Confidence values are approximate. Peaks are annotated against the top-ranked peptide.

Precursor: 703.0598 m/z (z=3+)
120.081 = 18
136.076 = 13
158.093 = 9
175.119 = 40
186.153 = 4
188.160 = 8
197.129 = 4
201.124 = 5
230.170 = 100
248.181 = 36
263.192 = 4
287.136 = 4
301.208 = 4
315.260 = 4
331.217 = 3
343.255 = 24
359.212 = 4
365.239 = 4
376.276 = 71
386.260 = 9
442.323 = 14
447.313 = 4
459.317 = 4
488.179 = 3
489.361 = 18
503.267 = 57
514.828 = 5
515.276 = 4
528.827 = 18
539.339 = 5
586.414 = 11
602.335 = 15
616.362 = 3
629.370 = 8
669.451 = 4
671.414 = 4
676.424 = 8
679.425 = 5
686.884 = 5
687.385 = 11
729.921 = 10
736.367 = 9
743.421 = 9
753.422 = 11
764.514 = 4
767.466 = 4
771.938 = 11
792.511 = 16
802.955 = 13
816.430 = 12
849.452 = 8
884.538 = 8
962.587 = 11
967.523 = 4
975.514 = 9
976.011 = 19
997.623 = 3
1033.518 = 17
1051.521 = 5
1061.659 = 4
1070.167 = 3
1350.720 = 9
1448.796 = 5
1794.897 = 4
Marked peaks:
175.12 → y_1 +R
736.37 → y_6
849.45 → y_7 +I
1051.52 → y_8 +W(ox)
753.42 → y_10++ +PK(tmt)
802.96 → y_11++ +V
503.27 → b_3 +(tmt)-GTD
602.34 → b_4 +V
528.83 → b_6++ +PK(tmt)
729.92 → b_9++ +W(ox)IS
158.09 → y_1-NH3
287.14 → y_2-NH3
1033.52 → y_8-H2O
230.17 → cleaved tag
Peptide candidates:
* (tmt)-GTDVPK(tmt)W(ox)ISIMTER (confidence 90%)
PTMs: a TMT 6/10/11-plex tag on the N-terminus, a TMT 6/10/11-plex tag on K6 and oxidation on W7
Chemical formula: C88[13C]8H157N21[15N]2O27S
Calculated mass: 2106.1549 Da
Error: +1.3 ppm
Matched intensity: 40%
Bond coverage: 7 of 13
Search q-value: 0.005
Order taken from the database: G1-D3, P5-K6, I10-E13

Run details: The sample under study is from Homo sapiens. Sample details: material: lung tissue; clinical group: never-smoker lung adenocarcinoma without EGFR or ALK alteration; extract: tryptic peptides, high-pH reversed-phase fraction, global proteome; fraction: 15. Digestion was done with trypsin. Acquisition: HCD on Q Exactive.